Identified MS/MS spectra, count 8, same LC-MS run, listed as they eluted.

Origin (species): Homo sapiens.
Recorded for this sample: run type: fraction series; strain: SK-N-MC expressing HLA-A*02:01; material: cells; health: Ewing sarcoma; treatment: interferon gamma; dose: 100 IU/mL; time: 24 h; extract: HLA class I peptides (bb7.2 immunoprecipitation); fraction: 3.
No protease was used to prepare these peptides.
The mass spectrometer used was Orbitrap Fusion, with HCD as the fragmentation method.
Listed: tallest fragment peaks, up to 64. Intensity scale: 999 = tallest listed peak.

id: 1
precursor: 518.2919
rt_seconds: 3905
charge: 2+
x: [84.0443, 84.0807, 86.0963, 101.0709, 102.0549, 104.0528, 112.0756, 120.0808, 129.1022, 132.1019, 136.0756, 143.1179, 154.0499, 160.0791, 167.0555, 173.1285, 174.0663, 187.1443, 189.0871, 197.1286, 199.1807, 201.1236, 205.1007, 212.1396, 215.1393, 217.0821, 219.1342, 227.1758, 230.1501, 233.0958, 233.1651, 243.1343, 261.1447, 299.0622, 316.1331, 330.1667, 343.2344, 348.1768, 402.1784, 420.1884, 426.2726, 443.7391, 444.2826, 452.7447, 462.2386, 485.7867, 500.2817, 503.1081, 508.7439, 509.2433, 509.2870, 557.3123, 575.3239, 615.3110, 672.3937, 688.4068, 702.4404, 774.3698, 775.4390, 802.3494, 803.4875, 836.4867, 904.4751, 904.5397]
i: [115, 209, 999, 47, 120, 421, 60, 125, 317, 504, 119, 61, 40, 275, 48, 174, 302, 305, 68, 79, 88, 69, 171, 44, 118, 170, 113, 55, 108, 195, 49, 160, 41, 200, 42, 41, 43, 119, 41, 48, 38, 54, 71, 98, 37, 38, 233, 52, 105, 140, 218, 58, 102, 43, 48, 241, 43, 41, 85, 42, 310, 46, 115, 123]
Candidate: MTTKLISEL
Assignment confidence: 99%
What each peak is: imm(E-H2O) (84.0443), imm(K-NH3) (84.0807), imm(L/I) (86.0963), imm(E) (102.0549), imm(M) (104.0528), y1 (132.1019), IS-CO internal (173.1285), SE-CO internal (189.0871), LI-CO internal (199.1807), IS internal (201.1236), a2 (205.1007), TK-H2O internal (212.1396), SE internal (217.0821), LI internal (227.1758), TK internal (230.1501), b2 (233.0958), y2-H2O (243.1343), y2 (261.1447), b3-H2O (316.1331), y3-H2O (330.1667), TKL internal (343.2344), y3 (348.1768), b8-H2O^2 (443.7391), TTKL internal (444.2826), b8^2 (452.7447), b4 (462.2386), prec-H2O^2 (509.2870), b5-H2O (557.3123), b5 (575.3239), b6 (688.4068), y6 (702.4404), b7 (775.4390), y7 (803.4875), b8 (904.4751), y8 (904.5397)

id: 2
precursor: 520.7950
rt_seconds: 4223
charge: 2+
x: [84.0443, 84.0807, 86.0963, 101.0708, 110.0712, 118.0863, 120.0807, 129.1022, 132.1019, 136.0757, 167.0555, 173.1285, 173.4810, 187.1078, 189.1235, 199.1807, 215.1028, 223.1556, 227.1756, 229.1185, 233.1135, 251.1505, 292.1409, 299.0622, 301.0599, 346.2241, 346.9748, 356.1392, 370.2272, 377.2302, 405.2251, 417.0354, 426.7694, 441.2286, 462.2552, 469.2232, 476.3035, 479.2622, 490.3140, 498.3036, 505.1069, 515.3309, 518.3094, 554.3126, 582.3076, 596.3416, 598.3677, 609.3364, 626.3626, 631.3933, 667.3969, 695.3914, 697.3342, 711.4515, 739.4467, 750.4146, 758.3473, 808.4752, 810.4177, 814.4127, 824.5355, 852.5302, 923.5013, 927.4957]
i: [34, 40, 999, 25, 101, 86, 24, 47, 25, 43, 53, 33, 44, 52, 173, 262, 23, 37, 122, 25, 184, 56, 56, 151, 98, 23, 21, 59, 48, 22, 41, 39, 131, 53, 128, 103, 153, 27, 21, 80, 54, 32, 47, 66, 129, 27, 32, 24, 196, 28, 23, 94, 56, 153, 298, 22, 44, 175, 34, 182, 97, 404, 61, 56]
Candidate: ILAM[Oxidation]HLIDV
Assignment confidence: 99%
What each peak is: imm(L/I) (86.0963), imm(H) (110.0712), y1 (118.0863), a2 (199.1807), y2-H2O (215.1028), HL-CO internal (223.1556), b2 (227.1756), ID internal (229.1185), y2 (233.1135), HL internal (251.1505), AM[Oxidation]H internal (356.1392), b8^2 (462.2552), LAM[Oxidation]H internal (469.2232), HLID internal (479.2622), b5-CH4SO (518.3094), a5 (554.3126), b5 (582.3076), y5 (596.3416), b6-CH4SO (631.3933), a6 (667.3969), b6 (695.3914), y7-CH4SO (750.4146), b7 (808.4752), y7 (814.4127), b8 (923.5013), y8 (927.4957)
Probably co-isolated: RVLEQLIVA (2+, m/z 520.83): y2 (189.1235), b4 (498.3036), b5 (626.3626), b6 (739.4467), b7 (852.5302)

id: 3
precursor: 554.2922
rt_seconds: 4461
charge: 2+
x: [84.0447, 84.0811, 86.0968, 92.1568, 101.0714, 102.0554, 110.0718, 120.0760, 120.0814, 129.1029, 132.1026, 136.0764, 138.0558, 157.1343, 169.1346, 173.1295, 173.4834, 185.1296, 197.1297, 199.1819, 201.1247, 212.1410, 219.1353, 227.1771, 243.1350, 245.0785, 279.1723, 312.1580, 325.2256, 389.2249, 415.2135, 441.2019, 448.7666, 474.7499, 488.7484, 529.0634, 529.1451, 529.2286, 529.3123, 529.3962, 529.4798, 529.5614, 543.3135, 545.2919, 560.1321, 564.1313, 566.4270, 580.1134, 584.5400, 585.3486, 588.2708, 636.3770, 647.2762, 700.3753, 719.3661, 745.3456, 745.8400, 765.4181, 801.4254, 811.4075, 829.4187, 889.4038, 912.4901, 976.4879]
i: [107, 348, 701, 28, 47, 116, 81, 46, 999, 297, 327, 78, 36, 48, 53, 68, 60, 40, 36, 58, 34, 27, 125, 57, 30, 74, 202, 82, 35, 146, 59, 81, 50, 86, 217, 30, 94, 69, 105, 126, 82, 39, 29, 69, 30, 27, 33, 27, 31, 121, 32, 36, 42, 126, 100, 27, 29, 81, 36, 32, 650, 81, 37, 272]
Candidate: KM[Oxidation]LPVDEFL
Assignment confidence: 99%
What each peak is: imm(E-H2O) (84.0447), imm(K-NH3) (84.0811), imm(L/I) (86.0968), imm(E) (102.0554), imm(F) (120.0814), y1 (132.1026), PV-CO internal (169.1346), PV internal (197.1297), b2-CH4SO (212.1410), DE internal (245.0785), y2 (279.1723), PVD internal (312.1580), b3-CH4SO (325.2256), b3 (389.2249), b7^2 (415.2135), PVDE internal (441.2019), b8^2 (488.7484), prec-H2O^2 (545.2919), b5 (585.3486), PVDEF internal (588.2708), b6-CH4SO (636.3770), b6 (700.3753), y6 (719.3661), b7-CH4SO (765.4181), a7 (801.4254), b7-H2O (811.4075), b7 (829.4187), b8-CH4SO (912.4901), b8 (976.4879)

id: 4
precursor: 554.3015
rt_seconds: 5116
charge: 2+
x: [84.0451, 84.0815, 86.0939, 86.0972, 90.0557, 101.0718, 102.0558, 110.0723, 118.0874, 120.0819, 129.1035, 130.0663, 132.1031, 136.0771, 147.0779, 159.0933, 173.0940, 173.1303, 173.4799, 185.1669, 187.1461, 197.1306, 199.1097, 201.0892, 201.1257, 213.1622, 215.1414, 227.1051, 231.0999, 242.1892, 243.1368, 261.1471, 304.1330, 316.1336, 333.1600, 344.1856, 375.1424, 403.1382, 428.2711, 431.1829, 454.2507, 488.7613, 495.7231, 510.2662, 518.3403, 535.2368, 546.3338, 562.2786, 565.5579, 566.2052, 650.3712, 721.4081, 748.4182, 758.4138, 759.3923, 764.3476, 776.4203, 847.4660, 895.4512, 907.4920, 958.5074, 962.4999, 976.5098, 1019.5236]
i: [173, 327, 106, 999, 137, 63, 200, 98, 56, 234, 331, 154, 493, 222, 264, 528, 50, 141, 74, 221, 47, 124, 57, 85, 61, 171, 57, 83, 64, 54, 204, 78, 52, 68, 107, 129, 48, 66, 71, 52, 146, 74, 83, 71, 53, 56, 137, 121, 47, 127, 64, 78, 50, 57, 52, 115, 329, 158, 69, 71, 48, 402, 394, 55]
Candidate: IVLGYTEAEL
Assignment confidence: 99%
What each peak is: imm(E-H2O) (84.0451), imm(L/I) (86.0972), imm(E) (102.0558), y1 (132.1031), imm(Y) (136.0771), EA-CO internal (173.0940), a2 (185.1669), EA internal (201.0892), b2 (213.1622), TE internal (231.0999), y2-H2O (243.1368), y2 (261.1471), TEAE internal (431.1829), a5 (518.3403), b5 (546.3338), y5 (562.2786), b7-H2O (758.4138), y7-H2O (764.3476), b7 (776.4203), b8 (847.4660), y8 (895.4512), b9-H2O (958.5074), b9 (976.5098)
Probably co-isolated: KLWSNFWGA (2+, m/z 554.78): y1 (90.0557), y2 (147.0779), b2 (242.1892), y3 (333.1600), b3 (428.2711), b7 (962.4999), b8 (1019.5236)

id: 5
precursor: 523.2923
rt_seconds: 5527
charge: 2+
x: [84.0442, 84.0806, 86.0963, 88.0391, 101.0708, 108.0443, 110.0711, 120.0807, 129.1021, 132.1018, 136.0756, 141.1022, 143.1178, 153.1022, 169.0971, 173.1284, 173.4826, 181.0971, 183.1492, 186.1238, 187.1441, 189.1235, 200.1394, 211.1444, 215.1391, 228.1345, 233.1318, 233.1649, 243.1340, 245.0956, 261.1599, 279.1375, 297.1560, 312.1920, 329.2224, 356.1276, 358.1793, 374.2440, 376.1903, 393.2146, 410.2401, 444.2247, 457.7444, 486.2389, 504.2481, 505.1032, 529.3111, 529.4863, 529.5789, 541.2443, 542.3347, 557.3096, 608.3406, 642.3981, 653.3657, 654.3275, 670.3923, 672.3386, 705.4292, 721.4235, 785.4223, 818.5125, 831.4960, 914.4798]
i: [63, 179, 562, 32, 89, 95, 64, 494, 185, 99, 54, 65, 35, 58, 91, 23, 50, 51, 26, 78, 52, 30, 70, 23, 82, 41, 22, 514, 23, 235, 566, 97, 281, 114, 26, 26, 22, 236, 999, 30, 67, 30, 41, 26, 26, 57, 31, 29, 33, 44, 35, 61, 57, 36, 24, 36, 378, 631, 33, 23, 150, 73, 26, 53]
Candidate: FLLPAQPM[Oxidation]I
Assignment confidence: 99%
What each peak is: imm(Q-NH3) (84.0442), imm(L/I) (86.0963), imm(Q) (101.0708), imm(F) (120.0807), y1 (132.1018), PA-CO internal (141.1022), PA internal (169.0971), LP-CO internal (183.1492), LP internal (211.1444), y2-CH4SO (215.1391), a2 (233.1649), PM[Oxidation] internal (245.0956), b2 (261.1599), y2 (279.1375), PAQ internal (297.1560), y3-CH4SO (312.1920), y3-H2O (358.1793), b3 (374.2440), y3 (376.1903), LPAQ internal (410.2401), y4-H2O (486.2389), y4 (504.2481), PAQPM[Oxidation] internal (541.2443), b5 (542.3347), y6-CH4SO (608.3406), a6 (642.3981), b6-NH3 (653.3657), b6 (670.3923), y6 (672.3386), y7-CH4SO (721.4235), y7 (785.4223), b8 (914.4798)

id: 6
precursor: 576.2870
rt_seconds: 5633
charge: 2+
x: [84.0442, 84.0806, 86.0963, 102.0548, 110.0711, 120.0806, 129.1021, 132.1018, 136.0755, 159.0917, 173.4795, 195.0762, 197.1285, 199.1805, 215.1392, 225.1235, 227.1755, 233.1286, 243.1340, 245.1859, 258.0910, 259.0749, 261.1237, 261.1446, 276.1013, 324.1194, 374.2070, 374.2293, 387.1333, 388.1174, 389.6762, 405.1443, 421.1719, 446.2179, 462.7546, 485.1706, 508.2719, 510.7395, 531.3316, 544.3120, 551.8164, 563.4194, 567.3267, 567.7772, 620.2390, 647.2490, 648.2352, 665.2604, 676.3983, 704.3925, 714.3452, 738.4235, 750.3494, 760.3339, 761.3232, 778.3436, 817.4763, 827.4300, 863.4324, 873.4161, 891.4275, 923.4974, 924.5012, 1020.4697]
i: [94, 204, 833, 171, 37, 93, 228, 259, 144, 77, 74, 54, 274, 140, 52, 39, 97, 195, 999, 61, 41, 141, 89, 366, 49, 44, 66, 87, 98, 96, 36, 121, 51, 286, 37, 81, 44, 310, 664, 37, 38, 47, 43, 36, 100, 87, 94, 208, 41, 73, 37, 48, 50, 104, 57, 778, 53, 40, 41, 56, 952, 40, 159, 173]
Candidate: QM[Oxidation]EPYLIEL
Assignment confidence: 99%
What each peak is: imm(E-H2O) (84.0442), imm(L/I) (86.0963), imm(E) (102.0548), y1 (132.1018), imm(Y) (136.0755), LI-CO internal (199.1805), LI internal (227.1755), PY-CO internal (233.1286), y2-H2O (243.1340), b2-H2O (258.0910), b2-NH3 (259.0749), PY internal (261.1237), y2 (261.1446), b2 (276.1013), PYL internal (374.2070), y3 (374.2293), b3-H2O (387.1333), b3-NH3 (388.1174), b3 (405.1443), b4-NH3 (485.1706), prec-NH3^2 (567.7772), b5-H2O (647.2490), b5-NH3 (648.2352), b5 (665.2604), b6-CH4SO (714.3452), a6 (750.3494), b6-H2O (760.3339), b6-NH3 (761.3232), b6 (778.3436), b7-CH4SO (827.4300), a7 (863.4324), b7-H2O (873.4161), b7 (891.4275), b8 (1020.4697)

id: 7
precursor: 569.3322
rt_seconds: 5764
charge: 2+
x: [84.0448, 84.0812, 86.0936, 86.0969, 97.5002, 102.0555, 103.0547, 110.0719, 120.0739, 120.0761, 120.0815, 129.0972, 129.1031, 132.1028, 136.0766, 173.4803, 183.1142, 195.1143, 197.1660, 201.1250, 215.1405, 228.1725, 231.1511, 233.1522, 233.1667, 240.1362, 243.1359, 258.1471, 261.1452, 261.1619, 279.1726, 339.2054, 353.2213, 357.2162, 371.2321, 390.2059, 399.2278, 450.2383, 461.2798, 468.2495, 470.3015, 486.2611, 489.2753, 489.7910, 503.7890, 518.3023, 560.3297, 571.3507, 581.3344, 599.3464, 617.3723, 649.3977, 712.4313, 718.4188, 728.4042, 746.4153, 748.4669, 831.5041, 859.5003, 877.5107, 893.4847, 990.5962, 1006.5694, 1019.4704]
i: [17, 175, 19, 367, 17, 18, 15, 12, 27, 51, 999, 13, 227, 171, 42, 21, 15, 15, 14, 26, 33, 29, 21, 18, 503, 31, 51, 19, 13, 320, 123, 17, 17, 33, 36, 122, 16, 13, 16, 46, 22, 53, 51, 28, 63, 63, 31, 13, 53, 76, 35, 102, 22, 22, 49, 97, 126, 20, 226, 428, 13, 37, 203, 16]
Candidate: FLEVKELFL
Assignment confidence: 99%
What each peak is: imm(E-H2O) (84.0448), imm(K-NH3) (84.0812), imm(L/I) (86.0969), imm(E) (102.0555), imm(F) (120.0815), y1 (132.1028), LE-CO internal (215.1405), VK internal (228.1725), a2 (233.1667), KE-H2O internal (240.1362), LE internal (243.1359), KE internal (258.1471), b2 (261.1619), y2 (279.1726), EVK-H2O internal (339.2054), KEL-H2O internal (353.2213), EVK internal (357.2162), KEL internal (371.2321), b3 (390.2059), a4 (461.2798), LEVK internal (470.3015), EVKE internal (486.2611), b4 (489.2753), b8^2 (503.7890), KELF internal (518.3023), prec-H2O^2 (560.3297), b5 (617.3723), y5 (649.3977), a6 (718.4188), b6-H2O (728.4042), b6 (746.4153), y6 (748.4669), a7 (831.5041), b7 (859.5003), y7 (877.5107), y8 (990.5962), b8 (1006.5694)

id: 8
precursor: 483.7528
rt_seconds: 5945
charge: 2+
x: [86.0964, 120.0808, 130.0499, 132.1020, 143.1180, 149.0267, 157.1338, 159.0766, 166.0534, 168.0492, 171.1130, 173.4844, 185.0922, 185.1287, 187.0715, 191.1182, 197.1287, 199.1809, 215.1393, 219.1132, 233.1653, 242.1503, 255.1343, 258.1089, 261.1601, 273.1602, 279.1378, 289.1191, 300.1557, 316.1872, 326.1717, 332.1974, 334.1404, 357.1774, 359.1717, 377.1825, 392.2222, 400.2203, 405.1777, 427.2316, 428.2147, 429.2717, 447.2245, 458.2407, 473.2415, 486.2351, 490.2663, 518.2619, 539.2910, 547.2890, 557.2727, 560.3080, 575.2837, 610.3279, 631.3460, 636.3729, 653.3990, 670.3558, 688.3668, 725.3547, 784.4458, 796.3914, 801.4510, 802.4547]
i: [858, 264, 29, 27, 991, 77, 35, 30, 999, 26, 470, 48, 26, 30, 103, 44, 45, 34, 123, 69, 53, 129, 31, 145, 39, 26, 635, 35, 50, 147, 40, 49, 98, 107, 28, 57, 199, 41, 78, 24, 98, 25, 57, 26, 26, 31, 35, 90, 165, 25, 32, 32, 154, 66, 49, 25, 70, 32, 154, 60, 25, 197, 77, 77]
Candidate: GLADAFILM[Oxidation]
Assignment confidence: 99%
What each peak is: imm(L/I) (86.0964), imm(F) (120.0808), a2 (143.1180), LA-CO internal (157.1338), AD-CO internal (159.0766), y1 (166.0534), b2 (171.1130), LA internal (185.1287), AD internal (187.0715), AF-CO internal (191.1182), y2-CH4SO (215.1393), AF internal (219.1132), FI-CO internal (233.1653), b3 (242.1503), ADA internal (258.1089), FI internal (261.1601), y2 (279.1378), LAD internal (300.1557), AFI internal (332.1974), DAF internal (334.1404), b4 (357.1774), y3 (392.2222), a5 (400.2203), ADAF internal (405.1777), b5 (428.2147), DAFI internal (447.2245), y4 (539.2910), a6 (547.2890), b6-H2O (557.2727), b6 (575.2837), y5 (610.3279), b7-H2O (670.3558), b7 (688.3668), y6 (725.3547), y7 (796.3914), b8 (801.4510), b8 M+1 (802.4547)